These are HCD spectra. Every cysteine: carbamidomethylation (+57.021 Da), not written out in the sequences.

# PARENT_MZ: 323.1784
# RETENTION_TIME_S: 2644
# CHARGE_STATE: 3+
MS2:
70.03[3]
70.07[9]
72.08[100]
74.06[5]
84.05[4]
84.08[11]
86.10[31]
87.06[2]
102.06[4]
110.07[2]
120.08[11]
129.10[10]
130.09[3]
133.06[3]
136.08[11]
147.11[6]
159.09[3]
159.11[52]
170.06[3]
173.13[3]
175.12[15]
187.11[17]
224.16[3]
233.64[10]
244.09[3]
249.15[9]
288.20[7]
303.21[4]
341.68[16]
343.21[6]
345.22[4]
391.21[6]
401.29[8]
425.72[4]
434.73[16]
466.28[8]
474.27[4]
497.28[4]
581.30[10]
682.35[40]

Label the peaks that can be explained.
175.12 -> y1 +R; 303.21 -> y2 +K; 466.28 -> y3 +Y; 233.64 -> y3++; 581.30 -> y4 +D; 682.35 -> y5 +T; 341.68 -> y5++; 391.21 -> y6++ +V; 434.73 -> y7++ +S; 187.11 -> b2 +VS; 425.72 -> y7-H2O++; 159.11 -> a2; 72.08 -> imm. V; 74.06 -> imm. T; 84.08 -> imm. K-NH3; 136.08 -> imm. Y

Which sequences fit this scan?
- VSVTDYKR [99%]